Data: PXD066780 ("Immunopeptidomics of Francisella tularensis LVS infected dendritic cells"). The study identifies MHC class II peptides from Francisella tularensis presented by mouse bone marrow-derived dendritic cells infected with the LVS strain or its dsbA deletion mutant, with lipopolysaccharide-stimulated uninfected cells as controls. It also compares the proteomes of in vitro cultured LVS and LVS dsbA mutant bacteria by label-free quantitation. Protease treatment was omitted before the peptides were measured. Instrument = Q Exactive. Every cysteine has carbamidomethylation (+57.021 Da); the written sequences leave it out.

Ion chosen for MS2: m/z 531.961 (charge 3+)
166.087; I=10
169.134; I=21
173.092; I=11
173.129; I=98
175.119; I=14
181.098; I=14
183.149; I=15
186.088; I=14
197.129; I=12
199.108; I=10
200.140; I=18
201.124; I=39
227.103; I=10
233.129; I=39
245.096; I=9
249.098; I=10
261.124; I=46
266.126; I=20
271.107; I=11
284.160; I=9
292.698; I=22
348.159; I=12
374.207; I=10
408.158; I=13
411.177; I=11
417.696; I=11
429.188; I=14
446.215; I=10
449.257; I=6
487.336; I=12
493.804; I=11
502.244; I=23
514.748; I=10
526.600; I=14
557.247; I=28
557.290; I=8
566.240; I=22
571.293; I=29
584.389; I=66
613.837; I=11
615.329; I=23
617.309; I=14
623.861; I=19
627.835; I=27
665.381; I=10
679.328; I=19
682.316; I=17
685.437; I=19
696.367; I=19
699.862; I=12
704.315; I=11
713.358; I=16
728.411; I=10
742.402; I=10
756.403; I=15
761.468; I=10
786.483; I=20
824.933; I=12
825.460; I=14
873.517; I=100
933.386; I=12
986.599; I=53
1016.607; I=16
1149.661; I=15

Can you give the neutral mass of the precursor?
M = (m/z − 1.00728) × 3 = 1592.861 Da.

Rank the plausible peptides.
TVM[+15.9949]PYISTTPAKLR
Est. probability: 99%
Also possible: none in contention

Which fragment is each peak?
a2+ 173.129
y1+ 175.119
int. TP-H2O 181.098
int. TP 199.108
y3-NH3++ 200.140
b2+ 201.124
int. PY-CO 233.129
int. M[+15.9949]P 245.096
int. PY 261.124
b3-CH4SO+ 284.160
y5++ 292.698
b3+ 348.159
int. PYI 374.207
int. M[+15.9949]PY 408.158
y4+ 487.336
y9++ 493.804
y5+ 584.389
y11++ 623.861
y6+ 685.437
y7+ 786.483
y8+ 873.517
y9+ 986.599
y10+ 1149.661

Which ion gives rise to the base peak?
At m/z 873.517: y8+, corresponding to the last 8 residues (STTPAKLR), charge 1+.

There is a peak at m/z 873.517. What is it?
m/z 873.517 is y8+: the last 8 residues (STTPAKLR), charge 1+.

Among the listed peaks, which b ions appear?
b2 and b3.